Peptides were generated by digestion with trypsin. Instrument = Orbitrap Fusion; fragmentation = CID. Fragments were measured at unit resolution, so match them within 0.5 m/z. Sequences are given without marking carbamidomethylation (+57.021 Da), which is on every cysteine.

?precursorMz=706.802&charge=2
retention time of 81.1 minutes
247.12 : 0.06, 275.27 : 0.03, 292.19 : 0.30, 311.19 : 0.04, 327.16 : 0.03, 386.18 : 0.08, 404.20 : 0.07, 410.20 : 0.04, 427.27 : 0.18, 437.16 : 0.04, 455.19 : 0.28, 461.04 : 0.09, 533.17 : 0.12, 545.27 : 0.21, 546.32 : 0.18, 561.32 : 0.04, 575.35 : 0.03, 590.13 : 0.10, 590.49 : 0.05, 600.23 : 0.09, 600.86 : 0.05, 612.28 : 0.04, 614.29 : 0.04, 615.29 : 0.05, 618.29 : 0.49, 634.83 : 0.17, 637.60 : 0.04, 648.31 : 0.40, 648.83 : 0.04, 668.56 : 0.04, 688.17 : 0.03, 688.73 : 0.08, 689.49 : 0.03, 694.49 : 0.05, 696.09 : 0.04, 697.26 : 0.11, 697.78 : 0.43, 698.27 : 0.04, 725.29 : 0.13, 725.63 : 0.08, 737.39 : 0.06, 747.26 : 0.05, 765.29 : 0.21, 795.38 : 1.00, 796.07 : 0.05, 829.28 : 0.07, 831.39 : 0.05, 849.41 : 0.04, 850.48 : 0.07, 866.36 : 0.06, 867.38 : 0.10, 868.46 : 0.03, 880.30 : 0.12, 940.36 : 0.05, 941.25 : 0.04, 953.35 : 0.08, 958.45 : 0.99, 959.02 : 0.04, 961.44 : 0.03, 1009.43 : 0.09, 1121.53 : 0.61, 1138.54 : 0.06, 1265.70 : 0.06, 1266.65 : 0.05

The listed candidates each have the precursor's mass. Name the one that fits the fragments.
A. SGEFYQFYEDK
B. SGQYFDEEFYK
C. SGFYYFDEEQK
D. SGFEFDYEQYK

C
Tally of matched b and y ions: 3 for A, 3 for B, 17 for C and 5 for D.

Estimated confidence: 0.99
Assignments:
y2: 275.27
y3: 404.20
y4: 533.17
y5: 648.31
y6: 795.38
y7: 958.45
y8: 1121.53
y8(2+): 561.32
y9(2+): 634.83
b3: 292.19
b4: 455.19
b5: 618.29
b6: 765.29
b7: 880.30
b8: 1009.43
b9: 1138.54
y3-H2O: 386.18
y7-H2O: 940.36
b4-H2O: 437.16
b5-H2O: 600.23
b6-H2O: 747.26
a4: 427.27
a6: 737.39
precursor-H2O(2+): 697.78
y7-H2O isotope: 941.25